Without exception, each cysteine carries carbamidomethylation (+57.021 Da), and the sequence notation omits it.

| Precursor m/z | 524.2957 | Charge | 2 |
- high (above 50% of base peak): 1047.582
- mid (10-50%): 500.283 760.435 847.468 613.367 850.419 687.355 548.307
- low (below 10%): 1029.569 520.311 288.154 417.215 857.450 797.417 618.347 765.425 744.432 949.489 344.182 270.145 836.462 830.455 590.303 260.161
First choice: K[+72.0211]SFIPVER [0.75]
Assignments:
260.16  a2
270.15  b2-H2O
288.15  b2
417.22  b3-H2O
500.28  y4
520.31  a4
548.31  b4
613.37  y5
744.43  b6
760.44  y6
847.47  y7
1047.58  precursor

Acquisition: This sample is of Mus musculus origin. Sample conditions: material: kidney. Enzyme used for proteolysis: trypsin. Which instrument? timsTOF Pro. Fragment m/z values are singly charged equivalents where a charge could be assigned, and as recorded otherwise.